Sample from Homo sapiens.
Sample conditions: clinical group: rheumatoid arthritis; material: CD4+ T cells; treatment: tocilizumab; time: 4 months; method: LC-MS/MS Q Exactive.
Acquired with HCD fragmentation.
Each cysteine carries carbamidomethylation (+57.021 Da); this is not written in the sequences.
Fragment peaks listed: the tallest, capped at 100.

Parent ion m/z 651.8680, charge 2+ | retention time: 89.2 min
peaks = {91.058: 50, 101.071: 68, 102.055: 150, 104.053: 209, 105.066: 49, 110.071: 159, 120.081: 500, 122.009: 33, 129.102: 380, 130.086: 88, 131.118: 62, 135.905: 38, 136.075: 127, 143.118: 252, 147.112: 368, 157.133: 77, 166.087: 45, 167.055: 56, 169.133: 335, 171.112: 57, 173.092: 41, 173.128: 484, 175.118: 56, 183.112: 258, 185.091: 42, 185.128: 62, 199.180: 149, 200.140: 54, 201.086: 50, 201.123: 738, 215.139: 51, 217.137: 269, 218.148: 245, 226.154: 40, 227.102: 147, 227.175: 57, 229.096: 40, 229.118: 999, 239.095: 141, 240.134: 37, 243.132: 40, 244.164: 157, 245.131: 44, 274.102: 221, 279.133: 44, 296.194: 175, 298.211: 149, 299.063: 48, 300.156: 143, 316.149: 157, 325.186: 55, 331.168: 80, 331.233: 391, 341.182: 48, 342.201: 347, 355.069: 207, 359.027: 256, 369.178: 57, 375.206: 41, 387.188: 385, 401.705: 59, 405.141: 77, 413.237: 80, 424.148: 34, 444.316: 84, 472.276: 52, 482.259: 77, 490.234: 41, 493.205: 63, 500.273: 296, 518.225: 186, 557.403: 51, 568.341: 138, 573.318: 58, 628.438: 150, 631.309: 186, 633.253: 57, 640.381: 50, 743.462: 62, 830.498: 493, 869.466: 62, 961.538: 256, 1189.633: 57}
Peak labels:
147.112 y1
218.148 y2
331.233 y3
444.316 y4
557.403 y5
628.438 y6
743.462 y7
830.498 y8
961.538 y9
1189.633 y11
229.118 b2
342.201 b3
129.102 y1-18
130.086 y1-17
200.140 y2-18
201.123 a2
274.102 int(SDA)
298.211 int(ALI)
300.156 int(DAL)
387.188 int(SDAL)
405.141 int(MSDA)
413.237 int(DALI)
104.053 imm. M
Peptide matches:
* LDLMSDALILAK | 0.99
Monoisotopic mass: 1301.7265 Da; Error: -3.9 ppm; Bond coverage: 11 of 11; Precursor neutral mass: 1301.721 Da